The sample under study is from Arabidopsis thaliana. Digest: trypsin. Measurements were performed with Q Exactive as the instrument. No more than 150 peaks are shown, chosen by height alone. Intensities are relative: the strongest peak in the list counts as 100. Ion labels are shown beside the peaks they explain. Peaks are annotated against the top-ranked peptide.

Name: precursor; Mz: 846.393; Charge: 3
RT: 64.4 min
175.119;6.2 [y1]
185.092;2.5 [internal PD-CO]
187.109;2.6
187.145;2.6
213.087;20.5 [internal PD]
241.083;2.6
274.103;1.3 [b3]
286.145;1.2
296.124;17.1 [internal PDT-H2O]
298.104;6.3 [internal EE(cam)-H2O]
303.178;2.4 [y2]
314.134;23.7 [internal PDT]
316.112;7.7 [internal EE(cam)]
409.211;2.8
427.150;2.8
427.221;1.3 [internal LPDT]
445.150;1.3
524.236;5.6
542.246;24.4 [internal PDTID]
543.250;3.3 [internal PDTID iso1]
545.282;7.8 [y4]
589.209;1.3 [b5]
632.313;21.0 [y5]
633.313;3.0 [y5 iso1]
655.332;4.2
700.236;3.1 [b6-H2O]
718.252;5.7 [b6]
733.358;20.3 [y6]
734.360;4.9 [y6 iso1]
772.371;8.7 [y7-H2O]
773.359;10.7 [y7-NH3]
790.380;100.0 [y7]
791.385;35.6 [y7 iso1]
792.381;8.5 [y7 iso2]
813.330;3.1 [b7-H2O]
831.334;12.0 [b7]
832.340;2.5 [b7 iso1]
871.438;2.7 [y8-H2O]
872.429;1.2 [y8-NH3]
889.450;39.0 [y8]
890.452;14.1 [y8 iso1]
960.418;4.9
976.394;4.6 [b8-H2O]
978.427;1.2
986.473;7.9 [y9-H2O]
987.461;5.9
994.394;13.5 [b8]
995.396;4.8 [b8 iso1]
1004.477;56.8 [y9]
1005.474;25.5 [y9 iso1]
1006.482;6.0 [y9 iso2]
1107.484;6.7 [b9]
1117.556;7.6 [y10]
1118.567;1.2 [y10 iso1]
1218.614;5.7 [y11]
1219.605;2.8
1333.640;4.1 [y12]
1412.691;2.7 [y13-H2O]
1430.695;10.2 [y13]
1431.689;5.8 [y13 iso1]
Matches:
* SGEE(cam)EELYLPDTIDVGTSNQQR (35%)
* SGEEE(cam)ELYLPDTIDVGTSNQQR (35%)
Observed mass: 2536.157 Da